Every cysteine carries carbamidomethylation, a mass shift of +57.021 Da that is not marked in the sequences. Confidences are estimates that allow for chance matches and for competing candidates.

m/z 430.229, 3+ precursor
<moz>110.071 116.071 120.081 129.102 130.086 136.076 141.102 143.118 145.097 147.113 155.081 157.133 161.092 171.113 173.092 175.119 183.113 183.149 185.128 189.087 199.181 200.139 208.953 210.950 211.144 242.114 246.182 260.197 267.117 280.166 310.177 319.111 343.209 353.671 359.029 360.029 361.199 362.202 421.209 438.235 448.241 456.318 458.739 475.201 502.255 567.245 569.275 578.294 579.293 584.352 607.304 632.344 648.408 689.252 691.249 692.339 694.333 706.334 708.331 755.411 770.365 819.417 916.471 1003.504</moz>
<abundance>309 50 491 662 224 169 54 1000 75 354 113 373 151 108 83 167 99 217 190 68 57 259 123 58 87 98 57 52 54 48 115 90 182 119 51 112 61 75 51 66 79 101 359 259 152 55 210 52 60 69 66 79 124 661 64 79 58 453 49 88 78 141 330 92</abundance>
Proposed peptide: IATSPIHMQYK
How sure: 0.99
Share of listed intensity explained: 43%; Bond coverage: 9 of 10; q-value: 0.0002; Taxon: Dehalobacter restrictus; Specificity: one end was not made by the enzyme; Order taken from the database: I1-A2
Annotation:
147.113	y1
310.177	y2
438.235	y3
569.275	y4
706.334	y5
353.671	y5^2
819.417	y6
916.471	y7
458.739	y7^2
1003.504	y8
502.255	y8^2
185.128	b2
129.102	y1-H2O
130.086	y1-NH3
421.209	y3-NH3
579.293	y10-H2O^2
157.133	a2
607.304	PIHMQ internal
770.365	PIHMQY internal
110.071	imm. H
136.076	imm. Y

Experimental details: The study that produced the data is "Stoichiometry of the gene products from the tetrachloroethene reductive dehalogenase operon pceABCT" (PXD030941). The material is from Dehalobacter restrictus. Proteolytic enzyme: trypsin. Setup: Orbitrap Exploris 480, HCD.